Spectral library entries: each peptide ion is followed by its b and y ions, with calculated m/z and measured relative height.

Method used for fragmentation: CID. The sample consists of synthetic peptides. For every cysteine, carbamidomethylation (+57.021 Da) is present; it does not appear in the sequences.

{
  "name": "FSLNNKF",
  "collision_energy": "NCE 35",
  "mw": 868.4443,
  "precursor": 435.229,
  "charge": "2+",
  "mass_to_charge": [166.086, 235.108, 294.181, 318.179, 348.192, 352.690, 361.695, 408.224, 462.235, 522.267, 576.278, 635.351, 704.373, 722.383],
  "intensity": [26, 43, 4, 8, 2, 6, 5, 12, 5, 42, 5, 100, 30, 36],
  "label": ["y1", "b2", "y2", "y5(2+)", "b3", "b6(2+)", "y6(2+)", "y3", "b4", "y4", "b5", "y5", "b6", "y6"]
}

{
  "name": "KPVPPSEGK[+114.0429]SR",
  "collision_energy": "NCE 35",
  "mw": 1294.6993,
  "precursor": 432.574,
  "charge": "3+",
  "mass_to_charge": [175.119, 211.642, 226.155, 252.648, 260.168, 262.151, 281.159, 325.223, 345.680, 368.205, 389.196, 396.716, 422.276, 437.723, 486.249, 504.289, 517.785, 519.329, 535.783, 561.310, 584.309, 606.361, 690.353, 735.404, 777.385],
  "intensity": [8, 1, 6, 10, 4, 26, 35, 34, 13, 11, 30, 7, 21, 1, 100, 27, 30, 14, 7, 65, 29, 13, 12, 11, 6],
  "label": ["y1", "b4(2+)", "b2", "y3(2+)", "b5(2+)", "y2", "y4(2+)", "b3", "y5(2+)", "b7(2+)", "y6(2+)", "b8(2+)", "b4", "y7(2+)", "y8(2+)", "y3", "b9(2+)", "b5", "y9(2+)", "y4", "y10(2+)", "b6", "y5", "b7", "y6"]
}

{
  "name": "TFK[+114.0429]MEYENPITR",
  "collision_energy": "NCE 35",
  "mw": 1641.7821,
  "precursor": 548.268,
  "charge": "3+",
  "mass_to_charge": [175.119, 243.655, 249.123, 276.167, 300.677, 365.198, 376.176, 389.251, 446.730, 457.707, 486.303, 491.261, 511.251, 522.229, 576.771, 579.250, 600.346, 622.302, 627.777, 684.319, 697.840, 729.389, 734.842, 751.344, 771.375, 892.452, 914.408, 1043.450, 1157.493],
  "intensity": [2, 15, 13, 6, 7, 4, 2, 7, 10, 4, 53, 11, 5, 20, 12, 10, 24, 5, 2, 4, 100, 10, 2, 7, 4, 4, 3, 4, 3],
  "label": ["y1", "y4(2+)", "b2", "y2", "y5(2+)", "y6(2+)", "b5(2+)", "y3", "y7(2+)", "b6(2+)", "y4", "b3", "y8(2+)", "b7(2+)", "y9(2+)", "b8(2+)", "y5", "b4", "b9(2+)", "b10(2+)", "y10(2+)", "y6", "b11(2+)", "b5", "y11(2+)", "y7", "b6", "b7", "b8"]
}